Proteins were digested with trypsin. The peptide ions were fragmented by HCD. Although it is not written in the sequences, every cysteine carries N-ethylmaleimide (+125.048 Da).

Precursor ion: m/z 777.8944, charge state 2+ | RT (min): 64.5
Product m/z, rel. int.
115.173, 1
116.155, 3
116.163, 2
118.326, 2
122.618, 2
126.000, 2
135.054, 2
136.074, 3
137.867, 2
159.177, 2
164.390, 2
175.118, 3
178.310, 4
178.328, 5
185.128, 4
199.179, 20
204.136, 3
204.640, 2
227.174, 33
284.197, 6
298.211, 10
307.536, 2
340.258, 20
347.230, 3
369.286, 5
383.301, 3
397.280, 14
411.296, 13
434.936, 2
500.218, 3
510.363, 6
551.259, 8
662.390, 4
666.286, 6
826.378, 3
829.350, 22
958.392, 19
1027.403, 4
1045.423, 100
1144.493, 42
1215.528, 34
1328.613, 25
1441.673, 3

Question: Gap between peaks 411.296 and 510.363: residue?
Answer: The gap comes to 99.067. The residue that fits is valine (V), residue mass 99.068.

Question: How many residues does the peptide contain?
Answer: 14 residues in total.

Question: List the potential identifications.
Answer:
  ILLAVSEYDSSAMR, probability 99%

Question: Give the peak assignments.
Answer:
- immonium Y, 136.074
- y1, 175.118
- int(LA), 185.128
- a2, 199.179
- b2, 227.174
- int(LAV), 284.197
- int(LLA), 298.211
- b3, 340.258
- a4, 383.301
- int(LLAV), 397.280
- b4, 411.296
- b5, 510.363
- y5, 551.259
- y6, 666.286
- y7, 829.350
- y8, 958.392
- y9-18, 1027.403
- y9, 1045.423
- y10, 1144.493
- y11, 1215.528
- y12, 1328.613